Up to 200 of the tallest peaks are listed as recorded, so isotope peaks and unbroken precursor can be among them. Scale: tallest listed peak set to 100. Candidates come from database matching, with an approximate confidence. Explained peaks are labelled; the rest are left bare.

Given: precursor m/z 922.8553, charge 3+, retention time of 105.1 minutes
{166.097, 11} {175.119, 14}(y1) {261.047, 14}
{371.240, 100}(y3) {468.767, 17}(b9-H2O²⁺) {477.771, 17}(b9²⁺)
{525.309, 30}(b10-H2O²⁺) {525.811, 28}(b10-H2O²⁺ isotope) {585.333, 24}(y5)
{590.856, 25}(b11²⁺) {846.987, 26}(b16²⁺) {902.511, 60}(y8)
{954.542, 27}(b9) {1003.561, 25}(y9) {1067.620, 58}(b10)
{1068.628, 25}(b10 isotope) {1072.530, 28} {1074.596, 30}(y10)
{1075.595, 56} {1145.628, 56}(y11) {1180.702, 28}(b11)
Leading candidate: (cam)-GLLRPSTATLLLEAQAATGFLVDPVR, 35%; else other, 65%

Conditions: Material from Mus musculus was analysed. Experimental condition: material: soleus muscle fiber sarcoplasm, laser-microdissected; extract: tryptic digest. The sample was digested using trypsin. The instrument used was Q Exactive.